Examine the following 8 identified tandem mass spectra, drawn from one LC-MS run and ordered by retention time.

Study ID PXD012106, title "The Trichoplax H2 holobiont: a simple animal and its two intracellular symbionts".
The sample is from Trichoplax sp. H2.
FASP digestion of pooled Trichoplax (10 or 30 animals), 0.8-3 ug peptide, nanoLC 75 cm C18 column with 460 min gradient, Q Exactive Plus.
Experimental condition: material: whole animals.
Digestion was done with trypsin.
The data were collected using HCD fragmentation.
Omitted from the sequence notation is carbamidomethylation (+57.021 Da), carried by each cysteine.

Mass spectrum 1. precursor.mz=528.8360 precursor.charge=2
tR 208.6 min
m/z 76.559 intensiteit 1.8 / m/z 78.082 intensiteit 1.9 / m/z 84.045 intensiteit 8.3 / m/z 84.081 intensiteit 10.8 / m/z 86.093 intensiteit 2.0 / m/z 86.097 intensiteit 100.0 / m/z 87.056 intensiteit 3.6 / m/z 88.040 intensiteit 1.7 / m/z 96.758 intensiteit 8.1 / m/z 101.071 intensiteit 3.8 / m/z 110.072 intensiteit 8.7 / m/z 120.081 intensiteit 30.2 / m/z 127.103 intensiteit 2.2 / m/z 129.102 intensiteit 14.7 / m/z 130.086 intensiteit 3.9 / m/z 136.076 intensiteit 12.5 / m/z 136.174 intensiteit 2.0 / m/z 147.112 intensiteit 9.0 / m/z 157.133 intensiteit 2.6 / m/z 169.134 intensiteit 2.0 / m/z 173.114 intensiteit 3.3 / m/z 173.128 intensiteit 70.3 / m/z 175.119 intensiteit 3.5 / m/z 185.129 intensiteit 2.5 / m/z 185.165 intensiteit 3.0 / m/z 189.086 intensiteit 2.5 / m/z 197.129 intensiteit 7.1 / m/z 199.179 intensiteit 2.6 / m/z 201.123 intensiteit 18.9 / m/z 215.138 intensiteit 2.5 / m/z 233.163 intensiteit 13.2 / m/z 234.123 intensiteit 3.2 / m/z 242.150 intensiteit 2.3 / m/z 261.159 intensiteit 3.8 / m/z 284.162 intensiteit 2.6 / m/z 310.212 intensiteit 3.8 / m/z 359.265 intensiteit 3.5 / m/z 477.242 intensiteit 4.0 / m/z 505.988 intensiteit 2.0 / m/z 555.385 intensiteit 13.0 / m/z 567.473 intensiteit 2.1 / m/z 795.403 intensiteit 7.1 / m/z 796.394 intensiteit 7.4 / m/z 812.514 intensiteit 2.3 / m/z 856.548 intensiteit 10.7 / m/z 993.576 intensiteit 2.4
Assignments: 84.081 immonium K-NH3, 86.097 immonium L/I, 129.102 y(1)-H2O, 130.086 y(1)-NH3, 147.112 y(1), 169.134 PV-CO internal, 173.128 a(2), 189.086 TS internal, 197.129 PV internal, 201.123 b(2), 215.138 IT internal, 284.162 b(3)-H2O, 310.212 LPV internal, 359.265 y(3), 555.385 y(5), 856.548 y(8)
Assignment: SITSLPVIVK
Confidence: 90%

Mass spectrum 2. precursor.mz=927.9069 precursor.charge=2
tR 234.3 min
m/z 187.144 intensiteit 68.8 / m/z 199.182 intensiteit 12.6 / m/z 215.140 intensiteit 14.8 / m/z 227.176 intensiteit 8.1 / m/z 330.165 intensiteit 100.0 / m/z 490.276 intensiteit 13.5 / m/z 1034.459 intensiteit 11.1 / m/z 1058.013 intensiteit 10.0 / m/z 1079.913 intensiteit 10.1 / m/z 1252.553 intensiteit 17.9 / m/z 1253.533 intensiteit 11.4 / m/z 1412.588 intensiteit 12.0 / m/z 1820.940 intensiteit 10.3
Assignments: 187.144 a(2), 215.140 b(2), 330.165 b(3), 1252.553 y(11), 1412.588 y(12)
Assignment: TLDLCASSDEDLDSWK
Confidence: 90%

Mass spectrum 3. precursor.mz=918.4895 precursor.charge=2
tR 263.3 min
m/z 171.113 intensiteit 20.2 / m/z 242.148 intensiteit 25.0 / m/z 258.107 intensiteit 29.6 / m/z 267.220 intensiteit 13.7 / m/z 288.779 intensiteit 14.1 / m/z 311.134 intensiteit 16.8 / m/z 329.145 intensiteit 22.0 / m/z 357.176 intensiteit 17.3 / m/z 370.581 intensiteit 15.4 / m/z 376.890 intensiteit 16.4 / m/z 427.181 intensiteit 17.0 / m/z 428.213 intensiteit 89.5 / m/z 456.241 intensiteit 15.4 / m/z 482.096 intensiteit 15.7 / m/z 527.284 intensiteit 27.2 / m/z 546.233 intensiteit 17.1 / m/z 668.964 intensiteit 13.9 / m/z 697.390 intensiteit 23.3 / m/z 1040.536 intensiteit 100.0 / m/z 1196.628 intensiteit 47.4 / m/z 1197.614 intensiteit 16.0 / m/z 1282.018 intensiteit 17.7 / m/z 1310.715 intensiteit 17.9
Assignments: 171.113 b(2), 242.148 AAV internal, 258.107 ADA internal, 329.145 ADAA internal, 357.176 b(4), 427.181 PDVD internal, 428.213 b(5), 527.284 b(6), 697.390 b(8), 1040.536 y(10), 1196.628 y(12)
Assignment: VADAAVIGVPDVDAGELPK
Confidence: 90%

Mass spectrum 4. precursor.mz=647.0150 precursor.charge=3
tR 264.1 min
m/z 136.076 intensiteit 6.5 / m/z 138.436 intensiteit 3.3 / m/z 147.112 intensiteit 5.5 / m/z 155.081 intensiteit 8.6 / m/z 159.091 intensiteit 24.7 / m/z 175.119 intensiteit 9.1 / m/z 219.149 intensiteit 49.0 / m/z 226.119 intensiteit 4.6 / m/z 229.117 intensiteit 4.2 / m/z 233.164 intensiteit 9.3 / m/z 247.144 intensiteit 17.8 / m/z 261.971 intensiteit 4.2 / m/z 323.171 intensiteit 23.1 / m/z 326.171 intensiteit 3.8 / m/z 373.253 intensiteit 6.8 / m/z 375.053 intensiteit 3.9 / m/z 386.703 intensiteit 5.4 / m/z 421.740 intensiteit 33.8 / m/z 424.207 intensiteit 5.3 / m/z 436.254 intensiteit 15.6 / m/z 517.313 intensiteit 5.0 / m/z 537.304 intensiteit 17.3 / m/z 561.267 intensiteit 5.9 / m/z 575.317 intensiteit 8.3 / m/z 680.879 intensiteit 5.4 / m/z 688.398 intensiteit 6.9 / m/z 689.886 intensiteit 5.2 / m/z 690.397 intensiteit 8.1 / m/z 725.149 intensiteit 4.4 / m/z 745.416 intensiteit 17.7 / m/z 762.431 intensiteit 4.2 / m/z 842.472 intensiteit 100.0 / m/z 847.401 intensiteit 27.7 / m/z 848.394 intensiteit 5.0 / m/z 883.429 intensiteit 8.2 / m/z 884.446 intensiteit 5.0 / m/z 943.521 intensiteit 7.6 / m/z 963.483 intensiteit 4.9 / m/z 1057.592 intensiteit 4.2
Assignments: 155.081 PG internal, 175.119 y(1), 219.149 a(2), 226.119 PQ internal, 229.117 VE internal, 247.144 b(2), 323.171 PPQ internal, 373.253 y(3), 421.740 y(8)(2+), 436.254 PPQL internal, 537.304 PPQLT internal, 561.267 b(5), 575.317 y(5), 680.879 y(13)-H2O(2+), 688.398 y(6), 689.886 y(13)(2+), 745.416 y(7), 842.472 y(8), 883.429 b(8), 943.521 y(9)
Assignment: FVEANPPQLTPGLSDVVR
Confidence: 99%

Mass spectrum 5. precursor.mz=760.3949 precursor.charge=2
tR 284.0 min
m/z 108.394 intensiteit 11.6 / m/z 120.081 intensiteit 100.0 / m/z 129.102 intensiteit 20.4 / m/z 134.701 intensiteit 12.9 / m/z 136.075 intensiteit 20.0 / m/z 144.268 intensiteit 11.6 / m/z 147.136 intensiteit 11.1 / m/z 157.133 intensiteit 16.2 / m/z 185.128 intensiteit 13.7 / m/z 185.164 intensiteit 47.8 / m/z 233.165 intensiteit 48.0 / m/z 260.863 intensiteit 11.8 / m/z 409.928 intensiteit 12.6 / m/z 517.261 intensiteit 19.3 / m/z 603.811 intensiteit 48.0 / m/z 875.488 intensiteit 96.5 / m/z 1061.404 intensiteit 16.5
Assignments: 120.081 immonium F, 157.133 a(2), 185.128 b(2), 603.811 y(10)(2+), 875.488 y(7)
Assignment: LAEPSM(+15.99)PTELFLR
Confidence: 90%

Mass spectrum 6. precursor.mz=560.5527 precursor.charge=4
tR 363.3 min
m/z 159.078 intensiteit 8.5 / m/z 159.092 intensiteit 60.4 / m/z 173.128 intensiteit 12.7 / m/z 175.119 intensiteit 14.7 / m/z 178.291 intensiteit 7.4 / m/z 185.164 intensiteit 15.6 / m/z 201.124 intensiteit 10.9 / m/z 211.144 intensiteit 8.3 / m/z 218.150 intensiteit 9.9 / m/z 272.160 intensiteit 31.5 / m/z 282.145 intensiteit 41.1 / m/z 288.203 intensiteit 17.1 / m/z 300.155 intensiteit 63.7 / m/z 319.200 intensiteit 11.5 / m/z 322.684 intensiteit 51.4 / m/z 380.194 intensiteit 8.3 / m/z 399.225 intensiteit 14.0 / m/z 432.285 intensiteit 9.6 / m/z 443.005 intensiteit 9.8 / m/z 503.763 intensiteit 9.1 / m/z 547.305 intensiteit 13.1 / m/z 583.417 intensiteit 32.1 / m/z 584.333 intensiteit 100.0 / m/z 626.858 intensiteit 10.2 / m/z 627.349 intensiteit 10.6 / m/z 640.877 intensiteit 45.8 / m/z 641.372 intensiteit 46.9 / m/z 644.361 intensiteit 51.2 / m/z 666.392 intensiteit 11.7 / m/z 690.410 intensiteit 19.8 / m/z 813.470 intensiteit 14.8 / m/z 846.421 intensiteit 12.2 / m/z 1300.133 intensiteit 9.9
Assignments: 159.078 b(2), 201.124 y(2)-NH3, 218.150 y(2), 272.160 GTL internal, 319.200 y(3), 322.684 y(6)(2+), 380.194 y(7)(2+), 432.285 y(4), 547.305 y(5), 644.361 y(6), 846.421 y(8)
Assignment: TGTLKEFKEFVISDPDITAK
Confidence: 90%

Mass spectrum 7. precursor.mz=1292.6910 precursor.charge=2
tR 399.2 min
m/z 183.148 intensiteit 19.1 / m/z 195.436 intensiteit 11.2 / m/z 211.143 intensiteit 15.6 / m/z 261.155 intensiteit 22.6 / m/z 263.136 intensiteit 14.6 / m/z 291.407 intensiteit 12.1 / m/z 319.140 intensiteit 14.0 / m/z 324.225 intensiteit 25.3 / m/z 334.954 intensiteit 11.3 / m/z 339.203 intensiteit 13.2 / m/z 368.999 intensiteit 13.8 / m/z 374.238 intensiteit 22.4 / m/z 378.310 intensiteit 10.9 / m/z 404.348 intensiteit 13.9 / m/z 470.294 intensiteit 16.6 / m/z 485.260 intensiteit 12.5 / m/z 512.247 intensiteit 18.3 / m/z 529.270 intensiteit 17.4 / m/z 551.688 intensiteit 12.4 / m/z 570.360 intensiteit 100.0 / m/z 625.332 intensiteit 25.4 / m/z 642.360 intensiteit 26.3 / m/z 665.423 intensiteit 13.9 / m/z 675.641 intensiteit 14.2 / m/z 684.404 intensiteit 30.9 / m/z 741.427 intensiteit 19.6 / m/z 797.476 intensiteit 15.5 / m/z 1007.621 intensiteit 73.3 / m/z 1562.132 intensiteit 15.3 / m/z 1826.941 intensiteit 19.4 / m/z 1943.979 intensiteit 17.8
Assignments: 183.148 PL-CO internal, 211.143 PL internal, 261.155 y(2), 319.140 b(3), 324.225 PLL internal, 374.238 y(3), 512.247 b(5)-NH3, 529.270 b(5), 570.360 y(5), 625.332 b(6)-NH3, 642.360 b(6), 684.404 y(6), 741.427 b(7), 797.476 y(7), 1007.621 y(9)
Assignment: FGNPLLVQDVESYDPILNPVLNK
Confidence: 90%

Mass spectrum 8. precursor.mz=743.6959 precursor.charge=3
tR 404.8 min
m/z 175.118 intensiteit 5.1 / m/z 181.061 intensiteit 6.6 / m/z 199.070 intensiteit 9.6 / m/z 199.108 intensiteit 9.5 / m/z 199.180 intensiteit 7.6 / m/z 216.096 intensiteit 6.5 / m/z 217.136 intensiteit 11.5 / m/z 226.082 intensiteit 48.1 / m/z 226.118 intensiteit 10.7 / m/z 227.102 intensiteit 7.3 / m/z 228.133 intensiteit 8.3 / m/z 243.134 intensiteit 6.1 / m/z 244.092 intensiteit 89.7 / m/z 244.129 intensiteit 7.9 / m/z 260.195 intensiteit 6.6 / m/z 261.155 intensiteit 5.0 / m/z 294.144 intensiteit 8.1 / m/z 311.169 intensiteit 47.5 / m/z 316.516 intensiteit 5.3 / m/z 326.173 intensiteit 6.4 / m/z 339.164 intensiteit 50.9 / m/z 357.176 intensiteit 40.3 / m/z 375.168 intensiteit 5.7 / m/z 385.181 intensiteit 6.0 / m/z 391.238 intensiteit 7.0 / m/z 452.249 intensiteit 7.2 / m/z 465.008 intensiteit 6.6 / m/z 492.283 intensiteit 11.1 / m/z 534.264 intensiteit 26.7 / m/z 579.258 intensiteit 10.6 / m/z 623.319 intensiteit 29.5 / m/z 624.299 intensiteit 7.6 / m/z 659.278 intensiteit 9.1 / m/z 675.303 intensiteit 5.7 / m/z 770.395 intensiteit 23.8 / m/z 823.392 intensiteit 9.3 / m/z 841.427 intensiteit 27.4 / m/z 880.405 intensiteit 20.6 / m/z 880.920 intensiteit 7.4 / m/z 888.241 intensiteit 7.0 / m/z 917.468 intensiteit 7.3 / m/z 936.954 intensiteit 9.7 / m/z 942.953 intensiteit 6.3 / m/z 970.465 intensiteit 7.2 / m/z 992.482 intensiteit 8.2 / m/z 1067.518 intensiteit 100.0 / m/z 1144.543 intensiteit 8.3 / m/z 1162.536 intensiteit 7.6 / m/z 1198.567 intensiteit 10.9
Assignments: 199.108 PE-CO internal, 216.096 a(2), 226.082 b(2)-H2O, 227.102 PE internal, 228.133 NI internal, 244.092 b(2), 244.129 DK internal, 260.195 y(2), 339.164 b(3)-H2O, 357.176 b(3), 375.168 DKM internal, 391.238 y(3), 452.249 b(4)-H2O, 492.283 y(4), 534.264 y(9)(2+), 623.319 y(5), 624.299 b(6)-NH3, 770.395 y(6), 823.392 y(14)(2+), 841.427 y(7), 880.405 y(15)(2+), 936.954 y(16)(2+), 970.465 y(8), 1067.518 y(9), 1144.543 b(10)-H2O, 1162.536 b(10), 1198.567 y(10)
Assignment: ENILNGFDKMPEAFMTMLK
Confidence: 99%